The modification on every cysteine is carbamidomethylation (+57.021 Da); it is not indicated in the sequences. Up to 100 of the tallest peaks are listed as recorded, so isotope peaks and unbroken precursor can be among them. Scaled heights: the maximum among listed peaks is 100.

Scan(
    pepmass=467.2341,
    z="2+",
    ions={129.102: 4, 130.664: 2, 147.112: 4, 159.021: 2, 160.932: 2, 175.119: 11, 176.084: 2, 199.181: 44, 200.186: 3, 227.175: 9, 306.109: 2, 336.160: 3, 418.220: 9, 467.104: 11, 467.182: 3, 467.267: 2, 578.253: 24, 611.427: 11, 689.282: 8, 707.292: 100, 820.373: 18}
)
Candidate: LIECGWR
Probability: 0.99
Alternative assignments: n/a
PTMs: only the fixed ones; Calculated mass: 932.4538 Da; Share of listed intensity explained: 83%; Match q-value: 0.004; Observed mass: 932.454 Da; Residues whose order the peaks leave open: G5-W6
Fragment ions: 707.292 (y5), 199.181 (a2), 578.253 (y4), 820.373 (y6), 175.119 (y1), 227.175 (b2), 418.220 (y3), 689.282 (y5-H2O), 200.186 (a2 13C)

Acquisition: The study's record names Spodoptera frugiperda and Trichoplusia ni. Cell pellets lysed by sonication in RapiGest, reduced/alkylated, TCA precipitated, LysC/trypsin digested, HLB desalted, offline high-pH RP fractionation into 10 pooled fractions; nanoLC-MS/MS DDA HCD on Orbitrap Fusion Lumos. The proteins underwent trypsin digestion. The peak lists were processed by MaxQuant, which moves fragments of known charge to their 1+ m/z.